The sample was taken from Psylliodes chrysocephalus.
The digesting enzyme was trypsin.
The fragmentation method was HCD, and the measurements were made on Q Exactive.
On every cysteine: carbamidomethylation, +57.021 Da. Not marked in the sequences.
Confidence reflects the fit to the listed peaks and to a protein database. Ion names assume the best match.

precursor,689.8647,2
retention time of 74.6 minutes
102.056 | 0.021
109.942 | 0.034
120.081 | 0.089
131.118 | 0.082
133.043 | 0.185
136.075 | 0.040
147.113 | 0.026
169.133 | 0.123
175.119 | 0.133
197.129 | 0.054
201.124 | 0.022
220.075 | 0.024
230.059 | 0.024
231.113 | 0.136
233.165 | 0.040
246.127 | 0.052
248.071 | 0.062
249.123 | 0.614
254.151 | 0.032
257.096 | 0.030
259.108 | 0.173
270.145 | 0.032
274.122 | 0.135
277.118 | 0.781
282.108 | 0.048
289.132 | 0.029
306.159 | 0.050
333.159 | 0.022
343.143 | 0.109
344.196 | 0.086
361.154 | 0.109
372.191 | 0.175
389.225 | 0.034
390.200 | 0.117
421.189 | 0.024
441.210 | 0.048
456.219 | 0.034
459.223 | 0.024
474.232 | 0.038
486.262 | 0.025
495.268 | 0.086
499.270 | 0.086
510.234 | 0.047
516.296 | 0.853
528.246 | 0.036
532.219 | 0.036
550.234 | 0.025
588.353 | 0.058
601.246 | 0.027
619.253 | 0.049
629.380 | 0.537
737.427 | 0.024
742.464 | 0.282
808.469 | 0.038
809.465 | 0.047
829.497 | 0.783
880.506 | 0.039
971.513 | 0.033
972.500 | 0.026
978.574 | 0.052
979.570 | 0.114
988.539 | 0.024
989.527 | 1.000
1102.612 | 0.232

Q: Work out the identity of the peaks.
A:
175.119  y1
306.159  y2
516.296  y4
629.380  y5
742.464  y6
829.497  y7
989.527  y8
495.268  y8++
1102.612  y9
277.118  b2
390.200  b3
550.234  b4
289.132  y2-NH3
499.270  y4-NH3
971.513  y8-H2O
972.500  y8-NH3
486.262  y8-H2O++
259.108  b2-H2O
372.191  b3-H2O
532.219  b4-H2O
619.253  b5-H2O
102.056  a1
249.123  a2
201.124  int(SI)
220.075  int(CS-CO)
230.059  int(CS-H2O)
246.127  int(IC-CO)
248.071  int(CS)
274.122  int(IC)
343.143  int(ICS-H2O)
361.154  int(ICS)
421.189  int(FIC)
120.081  F immonium
133.043  C(cam) immonium

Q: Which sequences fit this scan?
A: EFICSILPIMR
Estimated confidence: 99%

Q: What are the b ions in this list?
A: b2, b3 and b4.

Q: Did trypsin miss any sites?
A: No, none.

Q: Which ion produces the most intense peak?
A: The identity of the m/z 989.527 peak is y8: the last 8 residues (CSILPIMR), charge 1+.